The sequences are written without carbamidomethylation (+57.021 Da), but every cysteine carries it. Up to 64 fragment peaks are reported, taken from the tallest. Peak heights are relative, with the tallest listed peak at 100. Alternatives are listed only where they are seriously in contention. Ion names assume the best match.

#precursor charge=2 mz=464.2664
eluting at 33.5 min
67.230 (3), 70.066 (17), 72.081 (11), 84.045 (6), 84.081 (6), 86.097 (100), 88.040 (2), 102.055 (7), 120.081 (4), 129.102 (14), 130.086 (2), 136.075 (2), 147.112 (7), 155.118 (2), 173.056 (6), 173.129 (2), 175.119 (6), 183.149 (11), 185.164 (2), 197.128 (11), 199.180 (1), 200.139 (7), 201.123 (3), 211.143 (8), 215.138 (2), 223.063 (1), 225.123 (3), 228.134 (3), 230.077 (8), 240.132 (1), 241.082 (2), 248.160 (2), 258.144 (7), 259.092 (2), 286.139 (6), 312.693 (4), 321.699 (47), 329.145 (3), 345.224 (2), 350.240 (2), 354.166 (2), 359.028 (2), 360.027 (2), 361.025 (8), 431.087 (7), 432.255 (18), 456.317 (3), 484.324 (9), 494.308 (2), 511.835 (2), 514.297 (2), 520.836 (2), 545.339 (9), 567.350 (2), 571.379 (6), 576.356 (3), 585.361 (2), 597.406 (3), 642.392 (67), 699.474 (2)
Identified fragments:
175.119  y1 +R
345.224  y3 +GL
432.255  y4 +S
545.339  y5 +L
642.392  y6 +P
321.699  y6(2+)
173.056  b2 +DG
286.139  b3 +L
312.693  y6-H2O(2+)
88.040  a1
258.144  a3
173.129  internal LS-CO
183.149  internal LP-CO
201.123  internal LS
211.143  internal LP
70.066  immonium P
86.097  immonium L/I
Proposed sequence: DGLPLSGLR
Confidence: 98%
Modified residues: none; Calculated mass: 926.5185 Da; Precursor mass error: -0.3 ppm; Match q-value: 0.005; Source protein: Cyclin-dependent kinase 10 (NEZAVI_LOCUS1970, A0A9P0H0Z2)

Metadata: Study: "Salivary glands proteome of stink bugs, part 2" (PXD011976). Taxon: Nezara viridula. The digesting enzyme was trypsin. MS used: Q Exactive Plus.